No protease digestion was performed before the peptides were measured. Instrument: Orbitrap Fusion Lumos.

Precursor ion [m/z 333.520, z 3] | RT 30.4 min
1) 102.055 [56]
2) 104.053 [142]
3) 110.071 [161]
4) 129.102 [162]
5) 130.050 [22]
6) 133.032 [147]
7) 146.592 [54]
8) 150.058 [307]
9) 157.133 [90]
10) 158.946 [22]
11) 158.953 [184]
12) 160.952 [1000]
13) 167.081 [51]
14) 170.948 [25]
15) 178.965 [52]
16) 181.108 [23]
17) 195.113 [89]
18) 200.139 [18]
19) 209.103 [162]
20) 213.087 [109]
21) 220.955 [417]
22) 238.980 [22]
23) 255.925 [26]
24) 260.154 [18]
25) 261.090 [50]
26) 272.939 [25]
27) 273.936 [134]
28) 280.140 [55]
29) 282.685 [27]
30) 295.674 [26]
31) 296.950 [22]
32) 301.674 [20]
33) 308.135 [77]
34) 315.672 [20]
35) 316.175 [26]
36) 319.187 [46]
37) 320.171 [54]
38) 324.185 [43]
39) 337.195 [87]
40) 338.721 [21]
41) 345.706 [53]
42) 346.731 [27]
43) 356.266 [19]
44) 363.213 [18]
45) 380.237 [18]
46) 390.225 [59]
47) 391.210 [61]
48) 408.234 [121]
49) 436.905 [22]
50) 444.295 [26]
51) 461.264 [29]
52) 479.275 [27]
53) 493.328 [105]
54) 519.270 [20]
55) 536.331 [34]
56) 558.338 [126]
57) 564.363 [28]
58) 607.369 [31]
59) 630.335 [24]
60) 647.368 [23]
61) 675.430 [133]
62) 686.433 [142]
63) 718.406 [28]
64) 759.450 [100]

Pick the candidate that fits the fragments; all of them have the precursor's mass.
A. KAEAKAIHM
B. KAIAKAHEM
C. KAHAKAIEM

Option C. b and y ions matched in the spectrum: 2 for A, 2 for B and 6 for C.

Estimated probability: 99%
Matched peaks: 150.058: y1, 200.139: b2, 337.195: b3, 408.234: b4, 536.331: b5, 607.369: b6, 261.090: y2-H2O, 319.187: b3-H2O, 320.171: b3-NH3, 390.225: b4-H2O, 391.210: b4-NH3, 260.154: b5-NH3++, 295.674: b6-NH3++, 380.237: a4, 280.140: internal AHA, 102.055: E immonium, 104.053: M immonium, 110.071: H immonium